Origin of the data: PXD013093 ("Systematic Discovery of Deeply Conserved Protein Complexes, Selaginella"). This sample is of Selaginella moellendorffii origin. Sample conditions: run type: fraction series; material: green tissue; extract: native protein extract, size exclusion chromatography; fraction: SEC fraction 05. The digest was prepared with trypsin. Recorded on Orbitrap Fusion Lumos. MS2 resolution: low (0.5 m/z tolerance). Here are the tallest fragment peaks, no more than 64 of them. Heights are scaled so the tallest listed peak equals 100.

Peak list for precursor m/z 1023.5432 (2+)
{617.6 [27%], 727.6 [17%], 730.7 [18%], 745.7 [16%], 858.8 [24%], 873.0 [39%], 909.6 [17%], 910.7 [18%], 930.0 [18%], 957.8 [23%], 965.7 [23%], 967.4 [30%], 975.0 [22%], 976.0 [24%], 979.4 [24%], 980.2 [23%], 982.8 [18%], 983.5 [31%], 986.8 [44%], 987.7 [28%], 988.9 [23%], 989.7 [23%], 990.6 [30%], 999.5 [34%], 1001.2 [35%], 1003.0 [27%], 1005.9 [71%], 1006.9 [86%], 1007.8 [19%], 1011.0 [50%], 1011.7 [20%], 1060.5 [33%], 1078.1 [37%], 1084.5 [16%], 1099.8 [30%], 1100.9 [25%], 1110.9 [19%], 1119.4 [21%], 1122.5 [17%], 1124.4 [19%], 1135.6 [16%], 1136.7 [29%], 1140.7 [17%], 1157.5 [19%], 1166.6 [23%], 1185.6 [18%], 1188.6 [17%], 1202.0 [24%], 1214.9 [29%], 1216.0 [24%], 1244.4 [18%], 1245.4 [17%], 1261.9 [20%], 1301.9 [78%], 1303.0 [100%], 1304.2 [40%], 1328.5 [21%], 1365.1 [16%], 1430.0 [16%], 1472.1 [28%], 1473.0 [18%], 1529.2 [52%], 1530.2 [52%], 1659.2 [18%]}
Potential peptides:
#1 FGLAEGGLSDIQQLDELLK [very high, 99%]
PTMs: none; Calculated mass: 2045.0681 Da; Bonds covered: 9 of 18; Neutral mass: 2045.072 Da
Fragment matches:
* 617.6 = y5
* 727.6 = b8-H2O
* 730.7 = y6
* 745.7 = b8
* 858.8 = y7
* 986.8 = y8
* 987.7 = y8 iso1
* 1099.8 = y9
* 1100.9 = y9 iso1
* 1214.9 = y10
* 1216.0 = y10 iso1
* 1301.9 = y11
* 1430.0 = b14
* 1472.1 = y13
* 1473.0 = y13 iso1
* 1529.2 = y14
* 1530.2 = y14 iso1